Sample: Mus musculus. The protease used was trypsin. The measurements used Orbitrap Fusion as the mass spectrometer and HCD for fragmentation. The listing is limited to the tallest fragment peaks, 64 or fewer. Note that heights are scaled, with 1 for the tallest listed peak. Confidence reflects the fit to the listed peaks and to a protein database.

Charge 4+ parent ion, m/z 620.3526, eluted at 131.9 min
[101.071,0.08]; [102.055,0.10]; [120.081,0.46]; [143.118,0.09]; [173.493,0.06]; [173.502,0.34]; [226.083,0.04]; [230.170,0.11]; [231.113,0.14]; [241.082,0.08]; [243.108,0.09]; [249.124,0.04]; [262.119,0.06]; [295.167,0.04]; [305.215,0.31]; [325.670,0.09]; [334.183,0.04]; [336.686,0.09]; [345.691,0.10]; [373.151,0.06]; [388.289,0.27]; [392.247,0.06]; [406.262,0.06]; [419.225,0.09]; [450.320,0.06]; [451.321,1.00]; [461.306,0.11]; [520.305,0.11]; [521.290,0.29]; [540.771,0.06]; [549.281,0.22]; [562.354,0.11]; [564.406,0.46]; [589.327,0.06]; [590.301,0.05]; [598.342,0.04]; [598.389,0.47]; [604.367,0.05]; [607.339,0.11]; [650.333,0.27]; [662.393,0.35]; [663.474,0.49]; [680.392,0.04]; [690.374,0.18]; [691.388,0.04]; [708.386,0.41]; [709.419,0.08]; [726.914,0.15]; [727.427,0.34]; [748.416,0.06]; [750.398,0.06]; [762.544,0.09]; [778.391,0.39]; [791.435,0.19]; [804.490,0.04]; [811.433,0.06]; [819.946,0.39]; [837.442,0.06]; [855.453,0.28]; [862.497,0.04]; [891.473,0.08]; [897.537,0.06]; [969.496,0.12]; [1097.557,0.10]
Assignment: (tmtpro)-SEEQLK(tmtpro)EEGIEFK(tmtpro), probability 0.99
PTMs: a TMTpro tag on the N-terminus, a TMTpro tag on K6 and a TMTpro tag on K13 | Chemical formula: C92[13C]21H183N19[15N]6O35 | Theoretical neutral mass: 2477.3835 Da | Precursor mass error: -0.9 ppm | Intensity explained: 51% | Backbone bonds with an ion: 12 of 12 | Species: Mus musculus | Residues the ladder does not order: none
Peaks accounted for:
[101.071,0.08] <imm. Q>; [102.055,0.10] <imm. E>; [120.081,0.46] <imm. F>; [143.118,0.09] <unknown>; [173.493,0.06] <unknown>; [173.502,0.34] <unknown>; [226.083,0.04] <unknown>; [230.170,0.11] <unknown>; [231.113,0.14] <unknown>; [241.082,0.08] <unknown>; [243.108,0.09] <unknown>; [249.124,0.04] <unknown>; [262.119,0.06] <unknown>; [295.167,0.04] <unknown>; [305.215,0.31] <cleaved tag>; [325.670,0.09] <unknown>; [334.183,0.04] <unknown>; [336.686,0.09] <unknown>; [345.691,0.10] <unknown>; [373.151,0.06] <unknown>; [388.289,0.27] <unknown>; [392.247,0.06] <b1>; [406.262,0.06] <unknown>; [419.225,0.09] <unknown>; [450.320,0.06] <unknown>; [451.321,1.00] <y1>; [461.306,0.11] <unknown>; [520.305,0.11] <unknown>; [521.290,0.29] <b2>; [540.771,0.06] <unknown>; [549.281,0.22] <unknown>; [562.354,0.11] <internal-K(tmtpro)E>; [564.406,0.46] <unknown>; [589.327,0.06] <unknown>; [590.301,0.05] <unknown>; [598.342,0.04] <unknown>; [598.389,0.47] <y2>; [604.367,0.05] <unknown>; [607.339,0.11] <unknown>; [650.333,0.27] <b3>; [662.393,0.35] <b6++>; [663.474,0.49] <unknown>; [680.392,0.04] <unknown>; [690.374,0.18] <unknown>; [691.388,0.04] <unknown>; [708.386,0.41] <unknown>; [709.419,0.08] <y3-H2O>; [726.914,0.15] <b7++>; [727.427,0.34] <y3>; [748.416,0.06] <internal-K(tmtpro)EEG>; [750.398,0.06] <a4>; [762.544,0.09] <unknown>; [778.391,0.39] <b4>; [791.435,0.19] <b8++>; [804.490,0.04] <unknown>; [811.433,0.06] <b9-NH3++>; [819.946,0.39] <b9++>; [837.442,0.06] <unknown>; [855.453,0.28] <unknown>; [862.497,0.04] <unknown>; [891.473,0.08] <b5>; [897.537,0.06] <y5>; [969.496,0.12] <unknown>; [1097.557,0.10] <unknown>
Further peaks fit a co-eluting peptide: (tmtpro)-TNSTFNQVVLK(tmtpro), charge 3, m/z 620.37; its peaks: 520.305 b2; 564.406 y2; 607.339 b3; 663.474 y3; 708.386 b4; 762.544 y4; 855.453 b5; 969.496 b6; 1097.557 b7